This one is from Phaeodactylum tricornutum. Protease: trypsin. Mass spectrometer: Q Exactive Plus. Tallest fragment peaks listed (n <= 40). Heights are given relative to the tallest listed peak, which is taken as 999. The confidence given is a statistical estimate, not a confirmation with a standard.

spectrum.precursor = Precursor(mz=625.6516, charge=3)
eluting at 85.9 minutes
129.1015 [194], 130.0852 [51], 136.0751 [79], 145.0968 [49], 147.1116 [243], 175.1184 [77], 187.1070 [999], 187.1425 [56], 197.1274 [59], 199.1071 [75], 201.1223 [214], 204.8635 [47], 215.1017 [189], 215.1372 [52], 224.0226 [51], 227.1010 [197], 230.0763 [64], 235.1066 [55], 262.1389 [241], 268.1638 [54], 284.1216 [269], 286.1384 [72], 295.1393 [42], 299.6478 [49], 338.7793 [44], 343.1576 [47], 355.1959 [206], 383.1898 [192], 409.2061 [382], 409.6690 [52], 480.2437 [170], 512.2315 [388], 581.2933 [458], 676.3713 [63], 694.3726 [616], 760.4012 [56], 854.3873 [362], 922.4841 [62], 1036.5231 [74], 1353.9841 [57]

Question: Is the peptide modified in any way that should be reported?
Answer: No modification to report.

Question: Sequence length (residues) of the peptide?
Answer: Residue count: 17.

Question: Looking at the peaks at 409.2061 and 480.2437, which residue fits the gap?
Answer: The interval measures 71.0376 and matches alanine (A), residue mass 71.0371.

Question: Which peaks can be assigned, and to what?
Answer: 187.11 = a2+, 694.37 = y6+, 581.29 = y5+, 512.23 = internal PEGVE, 409.21 = y3+, 284.12 = internal PEG, 147.11 = y1+, 262.14 = y2+, 227.10 = internal PE, 129.10 = y1-H2O+, 383.19 = internal VPEG, 215.10 = b2+, 480.24 = y4+, 199.11 = internal PE-CO, 1036.52 = y9+, 286.14 = internal EGV, 230.08 = internal ND, 922.48 = y8+, 197.13 = internal VP, 187.14 = internal LT-CO, 215.14 = internal LT, 130.09 = y1-NH3+, 343.16 = internal IND

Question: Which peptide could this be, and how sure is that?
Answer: DVPEGVEINDILTAFDK - near certain, 99%

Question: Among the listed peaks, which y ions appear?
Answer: y1, y2, y3, y4, y5, y6, y8 and y9.

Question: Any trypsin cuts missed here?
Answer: No, none.